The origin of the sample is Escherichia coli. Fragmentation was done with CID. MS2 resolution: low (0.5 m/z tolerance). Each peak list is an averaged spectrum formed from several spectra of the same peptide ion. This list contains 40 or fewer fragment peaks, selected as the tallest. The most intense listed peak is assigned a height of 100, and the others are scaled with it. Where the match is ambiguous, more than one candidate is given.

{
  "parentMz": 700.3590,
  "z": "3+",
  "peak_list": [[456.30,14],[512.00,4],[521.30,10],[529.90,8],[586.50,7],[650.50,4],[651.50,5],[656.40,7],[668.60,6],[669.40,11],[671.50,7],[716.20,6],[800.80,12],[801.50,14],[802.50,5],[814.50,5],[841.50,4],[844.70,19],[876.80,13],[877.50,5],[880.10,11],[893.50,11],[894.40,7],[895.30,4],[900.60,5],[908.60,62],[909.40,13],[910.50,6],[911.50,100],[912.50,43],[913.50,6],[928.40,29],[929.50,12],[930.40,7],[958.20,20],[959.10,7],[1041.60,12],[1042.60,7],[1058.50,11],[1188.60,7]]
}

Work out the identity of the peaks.
y6 at 656.40, y8 +GT at 814.50, y9 +P at 911.50, y10 +M(+15.99) at 1058.50, y10²⁺ at 529.90, y12²⁺ +QI at 650.50, y15²⁺ +GLM at 800.80, y16²⁺ +S at 844.70, y17²⁺ +A at 880.10, y18²⁺ +G at 908.60, y19²⁺ +V at 958.20, b8 at 669.40, b10 +MQ at 928.40, b11 +I at 1041.60, b12 +M(+15.99) at 1188.60, b18²⁺ at 876.80, y9-H2O at 893.50, y9-H2O+i at 894.40, y9+i at 912.50, b10+i at 929.50, b11+i at 1042.60

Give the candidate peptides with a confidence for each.
SPVGASGLMQIM(+15.99)PGTATHTVK
Posterior probability: 95%
Not ruled out: nothing close

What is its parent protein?
Soluble lytic murein transglycosylase (slt, P0AGC3), residues 514 to 534.

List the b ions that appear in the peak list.
b8, b10, b11, b12 and b18.